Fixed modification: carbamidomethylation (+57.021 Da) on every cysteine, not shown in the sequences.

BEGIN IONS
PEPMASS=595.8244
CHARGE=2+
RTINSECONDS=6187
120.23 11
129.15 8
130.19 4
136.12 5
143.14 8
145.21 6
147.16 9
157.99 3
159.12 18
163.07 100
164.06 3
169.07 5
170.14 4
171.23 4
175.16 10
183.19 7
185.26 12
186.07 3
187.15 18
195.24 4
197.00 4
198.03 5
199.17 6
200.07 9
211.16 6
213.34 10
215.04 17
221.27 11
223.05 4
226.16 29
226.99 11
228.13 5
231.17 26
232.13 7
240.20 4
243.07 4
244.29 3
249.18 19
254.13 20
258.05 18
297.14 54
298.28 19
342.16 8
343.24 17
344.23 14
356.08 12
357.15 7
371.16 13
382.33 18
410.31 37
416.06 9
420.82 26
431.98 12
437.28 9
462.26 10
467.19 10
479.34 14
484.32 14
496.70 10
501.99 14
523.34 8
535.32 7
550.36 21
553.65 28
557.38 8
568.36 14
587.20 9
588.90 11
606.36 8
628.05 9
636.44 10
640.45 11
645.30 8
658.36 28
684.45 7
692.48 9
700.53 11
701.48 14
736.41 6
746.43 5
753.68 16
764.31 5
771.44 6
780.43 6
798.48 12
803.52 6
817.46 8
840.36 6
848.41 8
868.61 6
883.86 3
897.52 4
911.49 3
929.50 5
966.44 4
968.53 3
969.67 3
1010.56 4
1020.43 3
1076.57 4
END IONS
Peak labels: 163.07 -> y2, 221.27 -> a2, 231.17 -> b2-H2O, 249.18 -> b2, 640.45 -> b6-H2O, 658.36 -> b6, 771.44 -> b7, 840.36 -> b8-H2O, 911.49 -> b9-H2O, 929.50 -> b9, 1010.56 -> b10-H2O
Best candidate: FTLPQALSAVSG - 0.99
Mods: none; Formula: C54H87N13O17; Calculated mass: 1189.6343 Da; Intensity explained: 19%; Bonds covered: 5 of 11; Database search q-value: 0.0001; Protein's organism: Mycolicibacterium smegmatis; Precursor neutral mass: 1189.634 Da; Stretches of unproven order: F1-T2, L3-A6, S8-A9, S11-G12

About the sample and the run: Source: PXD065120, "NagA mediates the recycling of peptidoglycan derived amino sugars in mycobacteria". The sample originates from Mycolicibacterium smegmatis. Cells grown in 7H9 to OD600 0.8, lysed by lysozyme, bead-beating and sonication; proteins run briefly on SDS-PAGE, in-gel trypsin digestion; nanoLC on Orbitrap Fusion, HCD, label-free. Recorded for this sample: material: whole cells; medium: Middlebrook 7H9; time: mid-exponential phase (OD600 0.8); genotype: wild type. Proteolysis: trypsin. Which instrument? Orbitrap Fusion. Fragment m/z values are accurate only to about 0.5.